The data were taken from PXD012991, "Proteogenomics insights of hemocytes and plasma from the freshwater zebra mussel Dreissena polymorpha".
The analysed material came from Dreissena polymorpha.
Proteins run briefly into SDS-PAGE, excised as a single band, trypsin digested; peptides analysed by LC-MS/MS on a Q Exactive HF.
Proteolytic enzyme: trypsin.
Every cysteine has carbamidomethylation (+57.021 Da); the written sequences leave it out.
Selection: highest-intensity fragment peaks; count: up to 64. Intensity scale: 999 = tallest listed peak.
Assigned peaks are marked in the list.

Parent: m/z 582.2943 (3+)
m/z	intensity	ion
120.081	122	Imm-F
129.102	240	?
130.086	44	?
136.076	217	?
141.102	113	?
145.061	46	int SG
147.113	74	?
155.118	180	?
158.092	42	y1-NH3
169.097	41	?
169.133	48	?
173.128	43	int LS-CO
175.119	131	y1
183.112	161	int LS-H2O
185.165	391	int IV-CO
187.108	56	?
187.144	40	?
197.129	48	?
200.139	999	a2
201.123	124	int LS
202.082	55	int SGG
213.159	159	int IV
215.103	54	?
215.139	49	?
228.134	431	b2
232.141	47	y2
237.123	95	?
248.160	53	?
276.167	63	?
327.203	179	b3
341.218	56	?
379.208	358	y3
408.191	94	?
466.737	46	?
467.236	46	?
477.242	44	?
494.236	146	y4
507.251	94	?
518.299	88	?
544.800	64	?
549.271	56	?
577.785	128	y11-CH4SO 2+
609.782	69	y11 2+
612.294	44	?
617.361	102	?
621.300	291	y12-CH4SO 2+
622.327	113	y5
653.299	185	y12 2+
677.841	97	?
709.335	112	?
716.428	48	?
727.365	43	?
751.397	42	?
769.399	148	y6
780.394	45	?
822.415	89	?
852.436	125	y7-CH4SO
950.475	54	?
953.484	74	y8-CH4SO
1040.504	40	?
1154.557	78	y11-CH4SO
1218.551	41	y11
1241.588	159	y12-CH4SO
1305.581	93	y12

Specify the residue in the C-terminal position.
Arginine, R.

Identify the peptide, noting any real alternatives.
* NIVLSGGSTM[+15.9949]FKDFGR (0.99)

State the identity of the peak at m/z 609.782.
mz=609.782; ion=y11 2+; description=the last 11 residues (GGSTMFKDFGR), charge 2+

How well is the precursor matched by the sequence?
Calc. m/z 582.2944, error -0.2 ppm.

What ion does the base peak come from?
The ion at m/z 200.139 is a2, corresponding to the first 2 residues (NI), charge 1+, minus CO.

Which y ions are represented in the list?
y1, y2, y3, y4, y5, y6, y11 and y12.